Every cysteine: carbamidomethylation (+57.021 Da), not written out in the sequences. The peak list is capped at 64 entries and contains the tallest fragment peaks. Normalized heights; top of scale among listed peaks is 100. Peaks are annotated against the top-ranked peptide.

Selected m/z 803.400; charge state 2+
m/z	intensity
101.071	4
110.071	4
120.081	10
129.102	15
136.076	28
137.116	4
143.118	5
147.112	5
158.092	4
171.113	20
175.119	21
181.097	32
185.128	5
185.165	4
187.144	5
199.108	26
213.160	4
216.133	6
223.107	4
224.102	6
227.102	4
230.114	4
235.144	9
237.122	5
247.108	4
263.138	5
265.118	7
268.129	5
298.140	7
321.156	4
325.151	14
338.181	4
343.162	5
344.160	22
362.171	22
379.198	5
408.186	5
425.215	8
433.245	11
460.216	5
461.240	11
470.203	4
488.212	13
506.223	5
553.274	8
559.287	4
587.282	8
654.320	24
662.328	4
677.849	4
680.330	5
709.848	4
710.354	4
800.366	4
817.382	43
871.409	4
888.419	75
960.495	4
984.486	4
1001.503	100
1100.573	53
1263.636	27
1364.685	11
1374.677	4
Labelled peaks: immonium Q (101.07), immonium Y (136.08), y(1)-NH3 (158.09), int PT-CO (171.11), y(1) (175.12), int PT-H2O (181.10), int LA (185.13), int VL-CO (185.17), int PT (199.11), int VL (213.16), b(3)-H2O (224.10), int TQ (230.11), int YV-CO (235.14), int TY-CO (237.12), int TY-H2O (247.11), int YV (263.14), int TY (265.12), y(2)-NH3 (321.16), b(4)-H2O (325.15), y(2) (338.18), b(4) (343.16), int PTY-H2O (344.16), int PTY (362.17), y(3)-NH3 (408.19), y(3) (425.22), int PTYV (461.24), b(5)-H2O (488.21), b(5) (506.22), y(4) (553.27), b(6)-H2O (587.28), y(5) (654.32), y(6) (817.38), y(7) (888.42), y(8)-NH3 (984.49), y(8) (1001.50), y(9) (1100.57), y(10) (1263.64), y(11) (1364.69)
Proposed peptides:
* GSPTYVLAYTQSYR: 0.99
Monoisotopic mass: 1604.7835 Da
Matched intensity: 83%
Cleavages seen: 11 of 13
Taxon: Homo sapiens

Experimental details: Derived from Homo sapiens. Conditions of this sample: material: breast tumour tissue (FFPE) spiked with super-SILAC mix. Frag. method: HCD.